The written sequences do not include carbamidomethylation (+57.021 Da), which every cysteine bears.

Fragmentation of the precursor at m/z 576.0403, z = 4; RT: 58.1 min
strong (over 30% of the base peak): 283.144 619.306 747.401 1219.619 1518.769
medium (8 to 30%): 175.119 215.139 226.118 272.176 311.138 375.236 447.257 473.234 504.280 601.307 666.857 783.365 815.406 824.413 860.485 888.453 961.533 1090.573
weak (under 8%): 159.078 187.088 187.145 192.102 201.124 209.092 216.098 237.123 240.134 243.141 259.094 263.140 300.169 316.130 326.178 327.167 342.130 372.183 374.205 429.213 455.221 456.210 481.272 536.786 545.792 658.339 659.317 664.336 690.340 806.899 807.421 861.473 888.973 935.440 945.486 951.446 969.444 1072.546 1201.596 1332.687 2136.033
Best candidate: FYTNKEWIEETLKDESLR
Match confidence: confident
Molecular formula: C104H157N25O34; Explained intensity: 85%; Bond coverage: 15 of 17; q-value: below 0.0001; From protein: leucine--tRNA ligase (SMACR_08166, A0A8S8ZKG9); Species: Sordaria macrospora
Assigned peaks: 283.144: a2; 619.306: y5; 747.401: y6; 1219.619: y10; 1518.769: y12; 961.533: y8; 824.413: y13²⁺; 504.280: y4; 1090.573: y9; 860.485: y7; 175.119: y1; 375.236: y3; 666.857: y11²⁺; 601.307: y10-H2O²⁺; 311.138: b2; 272.176: internal WI-CO; 473.234: internal TNKE; 888.453: y14²⁺; 783.365: b6; 815.406: y13-H2O²⁺; 215.139: internal TL; 316.130: internal EW; 969.444: b7; 216.098: internal TN; 536.786: y9-H2O²⁺; 481.272: y8²⁺; 374.205: y6²⁺; 2136.033: y17-H2O; 664.336: y16³⁺; 1332.687: y11; 545.792: y9²⁺; 201.124: internal SL; 945.486: y15²⁺; 1201.596: y10-H2O; 187.145: internal TL-CO; 429.213: internal EWI; 259.094: internal EE; 658.339: y11-NH3²⁺; 951.446: b7-H2O; 300.169: internal WI

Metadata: Sample from Sordaria macrospora. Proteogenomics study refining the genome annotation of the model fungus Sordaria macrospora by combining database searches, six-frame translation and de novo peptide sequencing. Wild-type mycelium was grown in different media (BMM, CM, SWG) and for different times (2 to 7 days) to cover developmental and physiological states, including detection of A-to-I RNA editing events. Conditions of this sample: strain: R19027 (wild type); genotype: wild type; genome: PRJNA391581; material: mycelium; time: 7 days; medium: BMM liquid medium; method: trypsin digestion, pH 8. Protease used: trypsin.